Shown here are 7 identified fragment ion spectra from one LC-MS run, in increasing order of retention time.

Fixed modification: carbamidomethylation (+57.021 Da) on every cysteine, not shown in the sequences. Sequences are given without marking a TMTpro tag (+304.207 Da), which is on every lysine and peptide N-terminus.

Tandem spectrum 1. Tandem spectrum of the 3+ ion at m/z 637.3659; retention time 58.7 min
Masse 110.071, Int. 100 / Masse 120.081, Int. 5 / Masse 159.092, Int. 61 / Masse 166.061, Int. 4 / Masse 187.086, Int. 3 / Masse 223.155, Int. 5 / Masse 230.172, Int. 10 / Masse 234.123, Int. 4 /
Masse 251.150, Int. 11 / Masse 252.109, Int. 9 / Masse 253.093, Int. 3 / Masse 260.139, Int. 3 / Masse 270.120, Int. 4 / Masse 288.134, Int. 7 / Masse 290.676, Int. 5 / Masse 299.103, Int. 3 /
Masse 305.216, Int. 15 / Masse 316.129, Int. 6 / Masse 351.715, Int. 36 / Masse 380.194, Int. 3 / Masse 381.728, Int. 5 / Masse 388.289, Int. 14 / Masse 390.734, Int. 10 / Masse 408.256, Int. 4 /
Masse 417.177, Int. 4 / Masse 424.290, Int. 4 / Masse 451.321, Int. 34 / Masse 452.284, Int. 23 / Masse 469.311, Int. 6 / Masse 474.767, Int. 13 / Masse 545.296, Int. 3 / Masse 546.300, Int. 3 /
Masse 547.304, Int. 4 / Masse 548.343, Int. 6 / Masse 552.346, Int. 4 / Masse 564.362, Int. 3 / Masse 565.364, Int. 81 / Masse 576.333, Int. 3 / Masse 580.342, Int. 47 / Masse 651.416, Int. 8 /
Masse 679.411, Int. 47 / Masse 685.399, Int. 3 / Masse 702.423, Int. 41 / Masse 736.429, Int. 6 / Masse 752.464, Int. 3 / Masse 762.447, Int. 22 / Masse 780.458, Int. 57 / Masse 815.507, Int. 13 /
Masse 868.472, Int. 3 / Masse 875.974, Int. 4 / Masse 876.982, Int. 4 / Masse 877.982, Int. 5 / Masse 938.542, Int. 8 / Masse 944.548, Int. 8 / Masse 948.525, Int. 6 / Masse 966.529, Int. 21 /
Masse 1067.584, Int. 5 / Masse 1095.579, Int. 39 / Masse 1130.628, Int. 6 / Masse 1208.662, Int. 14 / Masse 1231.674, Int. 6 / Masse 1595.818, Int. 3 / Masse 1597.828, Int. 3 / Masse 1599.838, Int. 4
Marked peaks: 110.07 -> imm H, 565.36 -> y2, 159.09 -> imm W, 780.46 -> b4, 679.41 -> b3, 580.34 -> b2, 702.42 -> y3, 1095.58 -> b6, 351.72 -> y3^2+, 451.32 -> y1, 452.28 -> b1, 762.45 -> b4-H2O, 966.53 -> b5, 305.22 -> whole tag, 1208.66 -> b7, 815.51 -> y4, 251.15 -> int LH, 252.11 -> int HN, 651.42 -> a3, 944.55 -> y5, 938.54 -> a5, 288.13 -> int TW, 948.53 -> b5-H2O, 1130.63 -> y6, 316.13 -> int WE, 1231.67 -> y7, 1067.58 -> a6, 120.08 -> imm F, 223.16 -> int LH-CO, 552.35 -> a2, 424.29 -> a1, 408.26 -> y4^2+, 417.18 -> int TWE, 260.14 -> int TW-CO, 752.46 -> a4, 685.40 -> y3-NH3, 380.19 -> int ELH
Candidates, best first:
1) FQVTWELHNK: 99%
Mods: only the fixed ones; Calculated mass: 1909.0707 Da

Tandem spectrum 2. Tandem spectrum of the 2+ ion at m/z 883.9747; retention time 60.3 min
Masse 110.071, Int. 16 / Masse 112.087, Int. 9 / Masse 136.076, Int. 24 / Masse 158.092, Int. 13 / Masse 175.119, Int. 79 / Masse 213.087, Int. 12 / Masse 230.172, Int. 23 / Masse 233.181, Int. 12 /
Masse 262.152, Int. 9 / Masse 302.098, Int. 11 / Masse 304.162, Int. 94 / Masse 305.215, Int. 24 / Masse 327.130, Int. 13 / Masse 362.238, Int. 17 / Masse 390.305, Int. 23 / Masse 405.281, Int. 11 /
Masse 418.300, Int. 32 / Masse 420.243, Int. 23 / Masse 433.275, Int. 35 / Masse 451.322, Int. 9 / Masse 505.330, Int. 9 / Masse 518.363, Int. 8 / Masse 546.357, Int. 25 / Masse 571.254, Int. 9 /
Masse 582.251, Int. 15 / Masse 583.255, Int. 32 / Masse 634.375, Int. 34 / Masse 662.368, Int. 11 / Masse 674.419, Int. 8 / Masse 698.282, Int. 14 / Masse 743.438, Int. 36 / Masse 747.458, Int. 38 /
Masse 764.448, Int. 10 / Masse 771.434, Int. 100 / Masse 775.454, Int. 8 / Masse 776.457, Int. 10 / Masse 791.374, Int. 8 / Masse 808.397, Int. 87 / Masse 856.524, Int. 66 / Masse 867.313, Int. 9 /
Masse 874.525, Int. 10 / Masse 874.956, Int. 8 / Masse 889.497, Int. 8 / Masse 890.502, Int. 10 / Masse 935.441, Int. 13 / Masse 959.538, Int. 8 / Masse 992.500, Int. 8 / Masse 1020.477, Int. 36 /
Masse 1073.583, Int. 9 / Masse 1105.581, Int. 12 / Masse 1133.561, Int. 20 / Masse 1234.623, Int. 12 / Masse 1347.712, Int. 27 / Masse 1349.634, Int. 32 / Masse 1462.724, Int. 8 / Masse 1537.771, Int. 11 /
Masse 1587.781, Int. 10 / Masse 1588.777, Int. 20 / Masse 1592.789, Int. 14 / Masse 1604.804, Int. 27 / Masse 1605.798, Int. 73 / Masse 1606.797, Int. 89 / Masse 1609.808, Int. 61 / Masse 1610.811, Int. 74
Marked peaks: 808.40 -> y7, 175.12 -> y1, 747.46 -> b4, 1020.48 -> y9, 634.38 -> b3, 418.30 -> b1, 1349.63 -> y12, 305.22 -> whole tag, 390.31 -> a1, 1133.56 -> y10, 158.09 -> y1-NH3, 327.13 -> int PDN, 505.33 -> b2, 571.25 -> int PDNML, 262.15 -> y2, 112.09 -> imm R-NH3, 1073.58 -> b7, 874.96 -> precursor-H2O^2+, 959.54 -> b6, 791.37 -> y7-NH3
Candidates, best first:
1) ISELPDNMLSTSR: 90%
Mods: only the fixed ones; Calculated mass: 1765.9205 Da

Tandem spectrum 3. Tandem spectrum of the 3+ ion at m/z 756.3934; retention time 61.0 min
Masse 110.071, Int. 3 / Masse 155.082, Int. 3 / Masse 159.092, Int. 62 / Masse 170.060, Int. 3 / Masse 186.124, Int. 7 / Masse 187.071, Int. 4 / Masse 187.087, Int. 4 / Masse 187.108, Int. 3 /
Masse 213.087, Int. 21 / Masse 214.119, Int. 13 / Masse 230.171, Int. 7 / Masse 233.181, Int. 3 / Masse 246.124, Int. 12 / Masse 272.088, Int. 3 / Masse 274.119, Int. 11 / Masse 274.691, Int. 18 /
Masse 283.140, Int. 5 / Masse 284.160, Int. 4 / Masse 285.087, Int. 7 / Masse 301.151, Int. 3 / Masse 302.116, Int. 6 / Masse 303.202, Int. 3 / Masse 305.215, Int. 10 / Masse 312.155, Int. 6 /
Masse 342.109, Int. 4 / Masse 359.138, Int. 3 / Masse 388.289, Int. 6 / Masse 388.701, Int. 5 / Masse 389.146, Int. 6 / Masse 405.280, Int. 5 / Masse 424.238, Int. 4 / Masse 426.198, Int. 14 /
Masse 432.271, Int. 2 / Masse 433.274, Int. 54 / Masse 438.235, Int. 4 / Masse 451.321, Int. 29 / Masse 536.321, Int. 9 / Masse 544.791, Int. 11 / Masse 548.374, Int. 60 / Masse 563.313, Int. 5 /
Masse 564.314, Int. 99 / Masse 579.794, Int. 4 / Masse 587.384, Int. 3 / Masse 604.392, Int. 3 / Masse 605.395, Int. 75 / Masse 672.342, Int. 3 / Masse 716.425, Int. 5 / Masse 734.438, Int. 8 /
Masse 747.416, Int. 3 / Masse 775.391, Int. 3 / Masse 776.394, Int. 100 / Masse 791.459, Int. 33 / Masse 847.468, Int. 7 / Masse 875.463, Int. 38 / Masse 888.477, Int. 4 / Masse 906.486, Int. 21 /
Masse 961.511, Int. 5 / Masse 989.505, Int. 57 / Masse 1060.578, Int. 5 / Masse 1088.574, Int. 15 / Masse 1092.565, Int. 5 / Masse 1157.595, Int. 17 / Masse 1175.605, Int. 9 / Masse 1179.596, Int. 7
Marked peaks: 776.39 -> b4, 564.31 -> b2, 605.40 -> y3, 159.09 -> imm W, 548.37 -> y2, 989.51 -> b6, 433.27 -> b1, 875.46 -> b5, 791.46 -> y5, 451.32 -> y1, 906.49 -> y6, 213.09 -> int PD, 274.69 -> y2^2+, 1157.60 -> b8-H2O, 1088.57 -> b7, 426.20 -> int PDVN, 214.12 -> int VN, 246.12 -> int SW-CO, 274.12 -> int SW, 305.22 -> whole tag, 536.32 -> a2, 1175.61 -> b8, 734.44 -> y4, 186.12 -> int VN-CO, 1179.60 -> y8, 847.47 -> a5, 389.15 -> int SWD, 312.16 -> int PDV, 302.12 -> int WD, 716.43 -> y4-H2O, 961.51 -> a6, 283.14 -> int NVS-H2O, 1092.57 -> y7, 405.28 -> a1, 1060.58 -> a7, 888.48 -> y6-H2O, 187.07 -> int GE, 303.20 -> y3^2+, 587.38 -> y3-H2O, 359.14 -> int WDG, 301.15 -> int NVS, 187.11 -> int VS, 155.08 -> int GP
Candidates, best first:
1) QMPDVNVSWDGEGPK: 99%
Mods: only the fixed ones; Calculated mass: 2266.1549 Da

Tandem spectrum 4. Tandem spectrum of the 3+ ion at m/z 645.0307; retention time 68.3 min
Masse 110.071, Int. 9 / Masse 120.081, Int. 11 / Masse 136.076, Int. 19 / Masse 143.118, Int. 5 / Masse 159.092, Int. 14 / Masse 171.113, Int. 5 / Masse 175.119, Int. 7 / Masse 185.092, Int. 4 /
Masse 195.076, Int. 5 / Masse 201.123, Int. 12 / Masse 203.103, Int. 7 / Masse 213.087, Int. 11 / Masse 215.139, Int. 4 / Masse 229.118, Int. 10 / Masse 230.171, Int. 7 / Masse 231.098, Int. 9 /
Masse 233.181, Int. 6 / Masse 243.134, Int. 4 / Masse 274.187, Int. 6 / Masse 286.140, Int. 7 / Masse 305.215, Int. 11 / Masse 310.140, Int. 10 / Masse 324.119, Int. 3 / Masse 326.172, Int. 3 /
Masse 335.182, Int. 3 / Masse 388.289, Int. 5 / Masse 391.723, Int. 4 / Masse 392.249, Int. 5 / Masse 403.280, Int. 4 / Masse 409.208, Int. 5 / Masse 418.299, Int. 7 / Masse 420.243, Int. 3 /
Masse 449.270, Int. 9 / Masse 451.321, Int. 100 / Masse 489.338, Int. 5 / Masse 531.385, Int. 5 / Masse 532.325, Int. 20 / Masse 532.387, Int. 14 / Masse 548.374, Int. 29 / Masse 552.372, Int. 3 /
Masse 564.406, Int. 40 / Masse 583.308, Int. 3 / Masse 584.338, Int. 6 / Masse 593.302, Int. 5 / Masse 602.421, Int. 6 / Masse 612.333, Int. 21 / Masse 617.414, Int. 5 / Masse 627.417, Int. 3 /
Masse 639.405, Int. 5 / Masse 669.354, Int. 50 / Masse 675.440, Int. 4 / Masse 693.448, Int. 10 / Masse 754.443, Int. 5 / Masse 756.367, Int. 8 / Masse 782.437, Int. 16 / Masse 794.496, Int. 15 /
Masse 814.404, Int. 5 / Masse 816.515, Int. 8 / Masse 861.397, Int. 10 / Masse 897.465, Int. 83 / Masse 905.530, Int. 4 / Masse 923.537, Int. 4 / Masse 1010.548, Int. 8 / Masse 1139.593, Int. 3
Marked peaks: 451.32 -> y1, 897.47 -> b6, 669.35 -> b4, 564.41 -> y2, 612.33 -> b3, 136.08 -> imm Y, 782.44 -> b5, 794.50 -> y4, 201.12 -> int LD-CO, 305.22 -> whole tag, 213.09 -> int ET-H2O, 693.45 -> y3, 229.12 -> int LD, 231.10 -> int ET, 449.27 -> b2, 1010.55 -> b7, 286.14 -> int GLD, 203.10 -> int ET-CO, 584.34 -> a3, 143.12 -> int GL-CO, 754.44 -> a5, 392.25 -> b1, 171.11 -> int GL, 215.14 -> int LE-CO, 923.54 -> y5, 675.44 -> y3-H2O, 243.13 -> int LE, 905.53 -> y5-H2O, 1139.59 -> b8
Candidates, best first:
1) SGYGLDLETELK: 99%
Mods: only the fixed ones; Calculated mass: 1932.0701 Da

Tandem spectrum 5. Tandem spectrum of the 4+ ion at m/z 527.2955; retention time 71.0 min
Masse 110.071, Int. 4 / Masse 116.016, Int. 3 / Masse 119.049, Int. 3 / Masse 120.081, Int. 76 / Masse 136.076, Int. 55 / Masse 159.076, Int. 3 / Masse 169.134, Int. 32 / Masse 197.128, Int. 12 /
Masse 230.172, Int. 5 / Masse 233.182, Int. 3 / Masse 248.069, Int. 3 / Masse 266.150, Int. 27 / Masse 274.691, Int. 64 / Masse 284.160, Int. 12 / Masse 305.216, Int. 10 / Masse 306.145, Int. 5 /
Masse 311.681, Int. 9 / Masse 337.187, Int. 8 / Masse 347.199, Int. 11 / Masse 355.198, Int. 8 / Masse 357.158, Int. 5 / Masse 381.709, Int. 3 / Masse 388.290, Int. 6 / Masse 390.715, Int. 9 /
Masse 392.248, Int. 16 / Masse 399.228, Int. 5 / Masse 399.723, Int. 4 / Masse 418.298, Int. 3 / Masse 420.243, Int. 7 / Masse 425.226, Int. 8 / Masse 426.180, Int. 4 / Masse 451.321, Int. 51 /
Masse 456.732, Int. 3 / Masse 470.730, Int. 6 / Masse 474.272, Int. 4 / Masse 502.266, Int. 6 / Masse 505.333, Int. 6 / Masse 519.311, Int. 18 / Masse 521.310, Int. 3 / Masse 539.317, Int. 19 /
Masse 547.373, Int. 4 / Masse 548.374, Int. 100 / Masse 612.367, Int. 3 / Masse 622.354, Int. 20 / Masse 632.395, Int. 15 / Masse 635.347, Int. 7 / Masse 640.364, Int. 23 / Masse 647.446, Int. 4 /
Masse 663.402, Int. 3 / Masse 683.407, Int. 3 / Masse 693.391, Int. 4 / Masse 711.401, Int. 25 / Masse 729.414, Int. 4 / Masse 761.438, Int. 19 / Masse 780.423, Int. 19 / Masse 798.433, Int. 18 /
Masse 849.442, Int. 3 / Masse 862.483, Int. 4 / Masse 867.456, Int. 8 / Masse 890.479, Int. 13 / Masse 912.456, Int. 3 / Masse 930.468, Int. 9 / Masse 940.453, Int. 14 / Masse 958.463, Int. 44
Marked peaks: 548.37 -> y2, 120.08 -> imm F, 274.69 -> y2^2+, 451.32 -> y1, 958.46 -> b6, 169.13 -> int PV-CO, 266.15 -> int PVS-H2O, 711.40 -> b4, 640.36 -> b3, 622.35 -> b3-H2O, 780.42 -> b5-H2O, 539.32 -> b2, 798.43 -> b5, 392.25 -> b1, 940.45 -> b6-H2O, 197.13 -> int PV, 284.16 -> int PVS, 305.22 -> whole tag, 930.47 -> a6, 355.20 -> int PVSA, 502.27 -> int PVSAF, 306.15 -> int SAF, 357.16 -> int CPV, 693.39 -> b4-H2O, 647.45 -> y3, 683.41 -> a4, 159.08 -> int AS, 248.07 -> int SC, 521.31 -> b2-H2O, 612.37 -> a3
Candidates, best first:
1) SFTASCPVSAFVPK: 99%
Mods: only the fixed ones; Calculated mass: 2105.1476 Da

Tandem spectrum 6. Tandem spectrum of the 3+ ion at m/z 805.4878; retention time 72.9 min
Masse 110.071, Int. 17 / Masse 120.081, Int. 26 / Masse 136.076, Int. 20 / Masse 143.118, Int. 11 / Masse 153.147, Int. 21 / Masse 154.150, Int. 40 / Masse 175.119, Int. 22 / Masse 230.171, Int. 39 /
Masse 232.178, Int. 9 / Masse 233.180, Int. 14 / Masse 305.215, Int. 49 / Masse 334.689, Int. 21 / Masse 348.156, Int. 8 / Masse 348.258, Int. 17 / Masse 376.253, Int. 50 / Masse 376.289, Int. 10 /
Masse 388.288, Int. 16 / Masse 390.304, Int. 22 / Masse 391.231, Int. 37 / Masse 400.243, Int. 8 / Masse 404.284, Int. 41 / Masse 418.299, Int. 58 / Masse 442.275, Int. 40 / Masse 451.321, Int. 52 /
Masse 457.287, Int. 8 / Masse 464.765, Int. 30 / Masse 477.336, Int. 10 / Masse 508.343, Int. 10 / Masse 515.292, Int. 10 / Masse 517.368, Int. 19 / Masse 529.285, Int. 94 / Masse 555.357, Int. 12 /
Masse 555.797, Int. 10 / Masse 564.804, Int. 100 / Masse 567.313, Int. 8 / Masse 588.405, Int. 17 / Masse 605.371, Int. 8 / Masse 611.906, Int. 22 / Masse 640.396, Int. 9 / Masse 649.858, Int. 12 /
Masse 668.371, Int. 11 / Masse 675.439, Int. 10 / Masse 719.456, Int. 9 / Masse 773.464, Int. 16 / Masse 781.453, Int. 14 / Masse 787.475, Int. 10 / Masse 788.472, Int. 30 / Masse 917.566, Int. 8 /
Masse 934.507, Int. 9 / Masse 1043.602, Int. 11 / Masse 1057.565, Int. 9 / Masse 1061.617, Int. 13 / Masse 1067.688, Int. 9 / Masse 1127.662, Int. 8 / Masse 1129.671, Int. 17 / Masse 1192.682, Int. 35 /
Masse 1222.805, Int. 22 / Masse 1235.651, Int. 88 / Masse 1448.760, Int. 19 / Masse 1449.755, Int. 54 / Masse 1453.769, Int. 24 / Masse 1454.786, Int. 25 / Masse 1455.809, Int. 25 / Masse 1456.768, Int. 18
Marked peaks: 451.32 -> y1, 305.22 -> whole tag, 404.28 -> b1, 1222.81 -> y5, 611.91 -> y5^2+, 517.37 -> b2, 588.41 -> b3, 1061.62 -> b8, 1043.60 -> b8-H2O, 376.29 -> a1, 675.44 -> b4, 917.57 -> b6
Candidates, best first:
1) VIASELGSMPELKK: 90%
Mods: only the fixed ones; Calculated mass: 2413.4436 Da

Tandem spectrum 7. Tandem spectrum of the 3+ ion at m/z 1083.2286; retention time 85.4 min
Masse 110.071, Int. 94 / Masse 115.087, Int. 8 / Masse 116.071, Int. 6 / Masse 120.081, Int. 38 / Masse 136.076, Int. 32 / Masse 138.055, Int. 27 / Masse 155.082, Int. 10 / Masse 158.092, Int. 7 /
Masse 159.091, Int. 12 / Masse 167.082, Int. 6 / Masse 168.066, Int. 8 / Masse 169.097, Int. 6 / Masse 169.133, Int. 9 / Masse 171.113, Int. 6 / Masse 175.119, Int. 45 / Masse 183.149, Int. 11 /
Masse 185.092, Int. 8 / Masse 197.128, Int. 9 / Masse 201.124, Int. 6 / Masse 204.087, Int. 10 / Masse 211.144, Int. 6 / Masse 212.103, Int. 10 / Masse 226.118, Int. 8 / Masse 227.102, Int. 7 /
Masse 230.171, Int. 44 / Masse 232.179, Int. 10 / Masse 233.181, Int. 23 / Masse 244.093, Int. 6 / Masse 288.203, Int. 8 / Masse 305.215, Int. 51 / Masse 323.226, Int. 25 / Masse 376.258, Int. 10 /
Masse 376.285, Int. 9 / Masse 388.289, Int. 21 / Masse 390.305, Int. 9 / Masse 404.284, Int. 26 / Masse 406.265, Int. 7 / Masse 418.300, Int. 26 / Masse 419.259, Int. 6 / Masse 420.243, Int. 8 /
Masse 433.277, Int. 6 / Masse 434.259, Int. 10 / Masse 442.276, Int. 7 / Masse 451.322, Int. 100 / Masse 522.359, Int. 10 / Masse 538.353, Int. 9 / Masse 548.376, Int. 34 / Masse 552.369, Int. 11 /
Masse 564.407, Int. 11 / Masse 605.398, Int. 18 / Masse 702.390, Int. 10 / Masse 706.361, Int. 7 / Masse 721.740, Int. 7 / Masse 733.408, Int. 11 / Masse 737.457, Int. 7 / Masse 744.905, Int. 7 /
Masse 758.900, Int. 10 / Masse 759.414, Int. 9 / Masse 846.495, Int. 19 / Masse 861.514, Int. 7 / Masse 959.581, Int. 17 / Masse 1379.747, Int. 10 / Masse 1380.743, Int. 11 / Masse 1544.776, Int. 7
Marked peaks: 451.32 -> y1, 110.07 -> imm H, 305.22 -> whole tag, 120.08 -> imm F, 404.28 -> b1, 846.50 -> b5, 605.40 -> y3-H2O, 959.58 -> b6, 552.37 -> y2, 733.41 -> b4, 1380.74 -> b10 M+1, 1379.75 -> b10, 758.90 -> b11^2+, 376.29 -> a1, 737.46 -> y4
Candidates, best first:
1) VAEELIFGTDHITTGASSDFDNATK: 90%
Mods: only the fixed ones; Calculated mass: 3246.6541 Da

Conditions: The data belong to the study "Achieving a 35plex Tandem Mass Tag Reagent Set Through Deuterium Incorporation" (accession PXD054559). Species sampled: Homo sapiens. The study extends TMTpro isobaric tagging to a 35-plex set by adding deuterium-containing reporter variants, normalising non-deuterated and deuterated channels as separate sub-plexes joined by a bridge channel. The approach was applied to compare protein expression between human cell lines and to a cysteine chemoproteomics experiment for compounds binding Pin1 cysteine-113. Conditions of this sample: material: cells. Protein cleavage by trypsin. Spectra were acquired by HCD fragmentation.